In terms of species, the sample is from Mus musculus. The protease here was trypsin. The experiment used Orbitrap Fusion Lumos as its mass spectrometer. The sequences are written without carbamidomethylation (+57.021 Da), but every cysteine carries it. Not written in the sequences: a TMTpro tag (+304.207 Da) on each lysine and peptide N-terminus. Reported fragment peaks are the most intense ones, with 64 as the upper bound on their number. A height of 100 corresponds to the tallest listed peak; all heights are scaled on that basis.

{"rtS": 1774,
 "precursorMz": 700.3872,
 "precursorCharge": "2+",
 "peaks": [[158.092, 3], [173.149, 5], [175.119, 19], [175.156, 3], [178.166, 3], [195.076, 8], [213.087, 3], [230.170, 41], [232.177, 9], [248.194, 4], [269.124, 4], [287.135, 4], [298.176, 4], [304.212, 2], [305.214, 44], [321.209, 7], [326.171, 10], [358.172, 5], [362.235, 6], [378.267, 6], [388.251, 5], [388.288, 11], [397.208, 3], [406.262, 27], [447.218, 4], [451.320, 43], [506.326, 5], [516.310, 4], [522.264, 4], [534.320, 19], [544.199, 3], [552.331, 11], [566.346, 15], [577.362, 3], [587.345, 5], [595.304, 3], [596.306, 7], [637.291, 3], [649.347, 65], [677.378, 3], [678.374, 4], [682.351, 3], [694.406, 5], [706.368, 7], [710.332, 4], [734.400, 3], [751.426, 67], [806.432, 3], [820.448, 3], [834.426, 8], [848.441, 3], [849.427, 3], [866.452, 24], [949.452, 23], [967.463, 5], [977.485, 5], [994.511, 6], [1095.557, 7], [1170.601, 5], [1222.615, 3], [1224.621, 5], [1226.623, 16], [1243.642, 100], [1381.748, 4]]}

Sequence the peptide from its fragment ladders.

The precursor's neutral mass is 1398.760 Da, given m/z 700.3872 and charge 2+.

y series, C-terminal end first, starting from the mass of water plus a proton (19.018):
y1 451.320: +432.302 = K(+304.21)
y2 566.346: +115.026 = D
y3 694.406: +128.060 = Q
y4 751.426: +57.020 = G
y5 866.452: +115.026 = maybe D
y6 994.511: +128.059 = Q
How far from the last y ion to MH+? 405.26 = T with the terminal +304.21

The b ions, taken from the N-terminus, build up from a proton (1.007):
b1 406.262: +405.255 = T with the terminal +304.21
b2 534.320: +128.058 = Q
b3 649.347: +115.027 = maybe D
b4 706.368: +57.021 = G
b5 834.426: +128.058 = Q
b6 949.452: +115.026 = D
Whole peptide (MH+, less water) minus the last b ion: 432.30 = K(+304.21)

From these steps alone: TQ<gap 115.027>GQDK.

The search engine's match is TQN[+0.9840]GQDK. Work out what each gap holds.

115.027 Da is N[+0.9840], whose residues add up to 115.027.
Total: 1398.760 Da calculated, 1398.760 Da from the precursor.

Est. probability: 0.99
Peak annotations: {"305.214": "cleaved tag", "378.267": "a1", "406.262": "b1", "451.320": "y1", "506.326": "a2", "516.310": "b2-H2O", "534.320": "b2", "566.346": "y2", "649.347": "b3", "677.378": "y3-NH3", "678.374": "a4", "694.406": "y3", "706.368": "b4", "734.400": "y4-NH3", "751.426": "y4", "806.432": "a5", "834.426": "b5", "848.441": "y5-H2O", "849.427": "y5-NH3", "866.452": "y5", "949.452": "b6", "977.485": "y6-NH3", "994.511": "y6"}